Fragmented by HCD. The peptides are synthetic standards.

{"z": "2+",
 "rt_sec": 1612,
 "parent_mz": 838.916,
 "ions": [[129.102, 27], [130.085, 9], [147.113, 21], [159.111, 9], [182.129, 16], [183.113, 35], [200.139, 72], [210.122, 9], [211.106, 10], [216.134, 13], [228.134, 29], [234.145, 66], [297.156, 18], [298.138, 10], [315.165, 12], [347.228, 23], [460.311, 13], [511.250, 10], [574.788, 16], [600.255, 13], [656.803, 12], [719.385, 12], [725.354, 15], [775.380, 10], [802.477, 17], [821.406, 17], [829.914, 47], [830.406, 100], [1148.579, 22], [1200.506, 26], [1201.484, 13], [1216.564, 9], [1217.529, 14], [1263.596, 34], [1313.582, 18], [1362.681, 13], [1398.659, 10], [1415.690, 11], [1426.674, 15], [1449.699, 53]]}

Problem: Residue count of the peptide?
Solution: A total of 15 residues.

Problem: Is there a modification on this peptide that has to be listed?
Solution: Reportable modification: yes; carbamidomethylation on C6.

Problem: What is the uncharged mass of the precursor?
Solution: 1675.817 Da, from (m/z − 1.00728) × 2.

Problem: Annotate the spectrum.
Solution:
147.113 → y1 +K
234.145 → y2 +S
347.228 → y3 +L
460.311 → y4 +L
802.477 → y7 +RGE
1148.579 → y10 +C(cam)AD
574.788 → y10++
1263.596 → y11 +D
1362.681 → y12 +V
1449.699 → y13 +S
725.354 → y13++
228.134 → b2 +QV
315.165 → b3 +S
1217.529 → b11
129.102 → y1-H2O
130.085 → y1-NH3
216.134 → y2-H2O
210.122 → b2-H2O
211.106 → b2-NH3
297.156 → b3-H2O
298.138 → b3-NH3
511.250 → b5-H2O
1200.506 → b11-NH3
600.255 → b11-H2O++
1313.582 → b12-NH3
656.803 → b12-H2O++
1426.674 → b13-NH3
200.139 → a2
829.914 → precursor-H2O++
830.406 → precursor-NH3++

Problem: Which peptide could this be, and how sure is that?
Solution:
1. QVSVDC(cam)ADRGELLSK: 99%

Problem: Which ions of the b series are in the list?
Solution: b2, b3 and b11.

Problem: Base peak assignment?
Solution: m/z 830.406 is identified as precursor-NH3++, representing the whole peptide after loss of ammonia.

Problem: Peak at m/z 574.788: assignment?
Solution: m/z 574.788: y10++, the last 10 residues (CADRGELLSK), charge 2+.

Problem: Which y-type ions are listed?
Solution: y1, y2, y3, y4, y7, y10, y11, y12 and y13.